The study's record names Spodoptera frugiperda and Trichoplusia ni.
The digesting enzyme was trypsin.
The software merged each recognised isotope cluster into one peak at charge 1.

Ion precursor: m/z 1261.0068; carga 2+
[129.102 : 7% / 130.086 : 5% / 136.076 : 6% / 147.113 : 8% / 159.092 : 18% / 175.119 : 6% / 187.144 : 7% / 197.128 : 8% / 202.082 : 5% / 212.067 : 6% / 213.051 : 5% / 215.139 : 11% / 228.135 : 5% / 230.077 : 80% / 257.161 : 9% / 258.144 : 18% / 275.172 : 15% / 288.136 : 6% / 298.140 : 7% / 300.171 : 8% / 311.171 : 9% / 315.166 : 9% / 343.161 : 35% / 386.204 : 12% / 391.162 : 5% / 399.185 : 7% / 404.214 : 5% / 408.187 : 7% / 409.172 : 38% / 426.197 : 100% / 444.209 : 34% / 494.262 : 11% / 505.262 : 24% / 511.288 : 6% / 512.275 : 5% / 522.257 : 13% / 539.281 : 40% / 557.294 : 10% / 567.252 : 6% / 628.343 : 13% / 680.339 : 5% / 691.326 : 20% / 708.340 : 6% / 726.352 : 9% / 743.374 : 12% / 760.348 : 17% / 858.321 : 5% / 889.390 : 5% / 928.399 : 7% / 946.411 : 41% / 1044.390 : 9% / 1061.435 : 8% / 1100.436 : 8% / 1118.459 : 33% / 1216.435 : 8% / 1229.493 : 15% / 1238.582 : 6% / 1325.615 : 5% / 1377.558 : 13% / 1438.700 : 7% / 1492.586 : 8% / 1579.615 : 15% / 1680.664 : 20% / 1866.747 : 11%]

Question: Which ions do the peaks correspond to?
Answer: 147.113 y1, 275.172 y2, 404.214 y3, 505.262 y4, 691.326 y6, 858.321 y7, 1044.390 y9, 1216.435 y11, 230.077 b2, 343.161 b3, 444.209 b4, 557.294 b5, 743.374 b6, 129.102 y1-H2O, 130.086 y1-NH3, 257.161 y2-H2O, 258.144 y2-NH3, 386.204 y3-H2O, 760.348 y7-H3PO4, 889.390 y8-H3PO4, 946.411 y9-H3PO4, 1061.435 y10-H3PO4, 1118.459 y11-H3PO4, 1377.558 y13-H3PO4, 1492.586 y14-H3PO4, 1579.615 y15-H3PO4, 1680.664 y16-H3PO4, 1866.747 y17-H3PO4, 212.067 b2-H2O, 213.051 b2-NH3, 426.197 b4-H2O, 539.281 b5-H2O, 726.352 b6-NH3, 202.082 a2, 315.166 a3, 187.144 int. LT-CO, 197.128 int. LT-H2O, 215.139 int. LT, 228.135 int. NL, 288.136 int. WT, 300.171 int. LW, 159.092 imm(W)

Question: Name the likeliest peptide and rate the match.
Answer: DNLTLWTSDMQGDGES(ph)GETEQK (secure)

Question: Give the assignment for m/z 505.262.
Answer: m/z 505.262 corresponds to y4, i.e. the last 4 residues (TEQK), charge 1+.

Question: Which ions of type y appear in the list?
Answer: y1, y2, y3, y4, y6, y7, y9 and y11.

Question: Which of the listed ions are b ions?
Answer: b2, b3, b4, b5 and b6.

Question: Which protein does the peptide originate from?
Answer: 14-3-3 protein epsilon (LOC118274546, A0A2H1VA22, Spodoptera frugiperda), residues 229 to 250; number of other genes with the same peptide: 1.